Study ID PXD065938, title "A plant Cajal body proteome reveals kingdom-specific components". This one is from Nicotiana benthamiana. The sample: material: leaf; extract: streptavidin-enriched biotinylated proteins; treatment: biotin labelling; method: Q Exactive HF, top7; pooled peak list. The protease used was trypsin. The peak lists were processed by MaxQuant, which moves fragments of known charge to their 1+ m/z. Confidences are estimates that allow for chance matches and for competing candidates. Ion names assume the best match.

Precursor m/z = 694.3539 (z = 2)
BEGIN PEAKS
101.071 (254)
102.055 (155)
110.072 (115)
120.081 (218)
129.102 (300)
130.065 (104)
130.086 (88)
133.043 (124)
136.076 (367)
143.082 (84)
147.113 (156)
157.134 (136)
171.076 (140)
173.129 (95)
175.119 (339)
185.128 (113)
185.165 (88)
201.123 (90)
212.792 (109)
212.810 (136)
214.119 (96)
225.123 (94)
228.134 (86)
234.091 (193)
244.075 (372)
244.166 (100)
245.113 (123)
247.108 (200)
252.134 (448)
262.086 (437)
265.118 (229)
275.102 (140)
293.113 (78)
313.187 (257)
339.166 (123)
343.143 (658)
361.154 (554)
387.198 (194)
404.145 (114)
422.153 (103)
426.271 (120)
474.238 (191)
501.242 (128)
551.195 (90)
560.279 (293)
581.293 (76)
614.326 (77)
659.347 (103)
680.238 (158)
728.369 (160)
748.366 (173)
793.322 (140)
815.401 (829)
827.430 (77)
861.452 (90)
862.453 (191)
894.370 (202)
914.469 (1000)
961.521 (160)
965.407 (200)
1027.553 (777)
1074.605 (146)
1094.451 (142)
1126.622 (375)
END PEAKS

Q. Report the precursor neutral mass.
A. 1386.693 Da. Working: subtract the proton mass 1.00728 from the m/z, then multiply by 2.

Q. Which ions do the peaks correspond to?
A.
175.119,y1 +R
387.198,y3 +PD
501.242,y4 +N
614.326,y5 +L
728.369,y6 +N
815.401,y7 +S
914.469,y8 +V
1027.553,y9 +I
1126.622,y10 +V
262.086,b2 +C(+57.02)T
361.154,b3 +V
474.238,b4 +I
244.075,b2-18
343.143,b3-18
133.043,a1
234.091,a2
173.129,int TV-28
201.123,int TV
228.134,int NL

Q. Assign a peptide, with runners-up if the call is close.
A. C(+57.02)TVIVSNLNPDR (confident)

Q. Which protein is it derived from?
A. Polypyrimidine tract-binding protein homolog 3-like (LOC104216952, A0A1U7VSN7, Nicotiana sylvestris), residues 256 to 267; it is shared, with other genes numbering 2.

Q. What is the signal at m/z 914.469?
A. It is y8 at m/z 914.469: the last 8 residues (VSNLNPDR), charge 1+.

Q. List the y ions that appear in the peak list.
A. y1, y3, y4, y5, y6, y7, y8, y9 and y10.

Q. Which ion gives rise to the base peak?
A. m/z 914.469 is identified as y8, representing the last 8 residues (VSNLNPDR), charge 1+.